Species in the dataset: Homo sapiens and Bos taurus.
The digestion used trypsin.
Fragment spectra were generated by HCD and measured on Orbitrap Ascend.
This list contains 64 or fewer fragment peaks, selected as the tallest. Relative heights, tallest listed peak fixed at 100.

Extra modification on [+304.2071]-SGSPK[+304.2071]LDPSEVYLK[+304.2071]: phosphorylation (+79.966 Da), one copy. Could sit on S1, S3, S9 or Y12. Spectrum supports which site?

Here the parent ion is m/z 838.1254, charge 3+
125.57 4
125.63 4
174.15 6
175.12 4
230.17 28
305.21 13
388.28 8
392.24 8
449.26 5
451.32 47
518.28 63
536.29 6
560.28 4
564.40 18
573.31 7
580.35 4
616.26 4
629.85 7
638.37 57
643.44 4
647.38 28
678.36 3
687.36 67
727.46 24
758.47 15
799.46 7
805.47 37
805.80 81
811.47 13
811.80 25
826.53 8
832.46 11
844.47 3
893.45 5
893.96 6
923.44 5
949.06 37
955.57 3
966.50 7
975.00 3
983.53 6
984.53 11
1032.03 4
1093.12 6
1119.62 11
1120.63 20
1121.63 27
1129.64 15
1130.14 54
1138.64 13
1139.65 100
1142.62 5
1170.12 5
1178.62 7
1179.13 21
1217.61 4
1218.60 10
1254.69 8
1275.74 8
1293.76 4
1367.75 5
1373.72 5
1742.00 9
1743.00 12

b1 at 392.24 and b2 at 449.26 will fit S3 but will not fit S1. Agreement with b7^2 at 687.36, y11^2 at 949.06 and y7 at 1139.65 is found for S3 but not for S9. Ion(s) b7^2 at 687.36, y11^2 at 949.06 and y7 at 1139.65: match for S3, no match for Y12. S3 is the site: [+304.2071]-SGS[+79.9663]PK[+304.2071]LDPSEVYLK[+304.2071].

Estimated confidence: 99%
Fragment assignments: y1 = 451.32, y2 = 564.40, y3 = 727.46, y4 = 826.53, y5 = 955.57, y7 = 1139.65, y8 = 1254.69, y9 = 1367.75, y11^2 = 949.06, b1 = 392.24, b2 = 449.26, b3 = 616.26, b5^2 = 573.31, b6^2 = 629.85, b7 = 1373.72, b7^2 = 687.36, b11^2 = 893.45, b12^2 = 975.00, y7-18 = 1121.63, b3-98 = 518.28, b7-98 = 1275.74, b7-98^2 = 638.37, b7-18^2 = 678.36, b11-98^2 = 844.47, parent-98^3 = 805.47, parent-17^3 = 832.46, internal PK[+304.2071]L = 643.44, internal PK[+304.2071]LD = 758.47, whole tag = 305.21, parent-98^3 iso1 = 805.80, b11^2 iso1 = 893.96